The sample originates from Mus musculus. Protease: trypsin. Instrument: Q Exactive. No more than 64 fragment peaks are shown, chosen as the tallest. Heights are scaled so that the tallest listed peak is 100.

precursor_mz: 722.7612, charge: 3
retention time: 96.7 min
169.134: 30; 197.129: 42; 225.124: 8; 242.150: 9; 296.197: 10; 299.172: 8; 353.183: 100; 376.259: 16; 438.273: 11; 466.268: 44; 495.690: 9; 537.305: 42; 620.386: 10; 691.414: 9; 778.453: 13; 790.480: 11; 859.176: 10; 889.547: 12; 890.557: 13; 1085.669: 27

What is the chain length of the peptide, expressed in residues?
It has 20 residues.

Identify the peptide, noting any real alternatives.
- [-17.0265]-QIQIAQLFGVPVVVALNVFK	99%

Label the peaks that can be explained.
197.129 = y(3)^2+, 620.386 = y(5), 691.414 = y(6), 790.480 = y(7), 889.547 = y(8), 1085.669 = y(10), 225.124 = b(2), 353.183 = b(3), 466.268 = b(4), 537.305 = b(5), 778.453 = b(7), 438.273 = a(4), 242.150 = internal-IQ, 296.197 = internal-VPV, 299.172 = internal-ALN, 890.557 = y(8) M+1